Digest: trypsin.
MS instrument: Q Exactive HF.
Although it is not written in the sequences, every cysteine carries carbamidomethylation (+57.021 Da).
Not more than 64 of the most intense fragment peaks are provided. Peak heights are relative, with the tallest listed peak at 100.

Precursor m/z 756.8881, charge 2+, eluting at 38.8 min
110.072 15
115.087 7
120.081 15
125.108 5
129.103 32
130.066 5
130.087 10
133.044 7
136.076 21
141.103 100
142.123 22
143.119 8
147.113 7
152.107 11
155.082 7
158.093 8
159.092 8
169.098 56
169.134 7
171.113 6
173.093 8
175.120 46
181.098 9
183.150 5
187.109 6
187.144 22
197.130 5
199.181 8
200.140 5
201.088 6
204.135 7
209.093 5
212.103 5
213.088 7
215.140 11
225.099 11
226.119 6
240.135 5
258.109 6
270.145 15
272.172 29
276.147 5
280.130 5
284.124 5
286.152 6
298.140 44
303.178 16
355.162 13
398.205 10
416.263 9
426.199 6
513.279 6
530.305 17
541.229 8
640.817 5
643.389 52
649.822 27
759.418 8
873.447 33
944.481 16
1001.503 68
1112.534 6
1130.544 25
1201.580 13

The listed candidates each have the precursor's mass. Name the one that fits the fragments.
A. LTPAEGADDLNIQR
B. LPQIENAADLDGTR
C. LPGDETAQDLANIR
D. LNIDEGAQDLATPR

It's A: LTPAEGADDLNIQR.

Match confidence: 99%
Annotation: y1-NH3 = 158.093, y1 = 175.120, a2 = 187.144, b2-H2O = 197.130, b2 = 215.140, AEG internal = 258.109, TPA internal = 270.145, PAE-H2O internal = 280.130, y2-NH3 = 286.152, PAE internal = 298.140, y2 = 303.178, PAEG internal = 355.162, y3 = 416.263, PAEGA internal = 426.199, y4-NH3 = 513.279, y4 = 530.305, PAEGAD internal = 541.229, y12-H2O^2 = 640.817, y5 = 643.389, y12^2 = 649.822, y7 = 873.447, y8 = 944.481, y9 = 1001.503, y10-H2O = 1112.534, y10 = 1130.544, y11 = 1201.580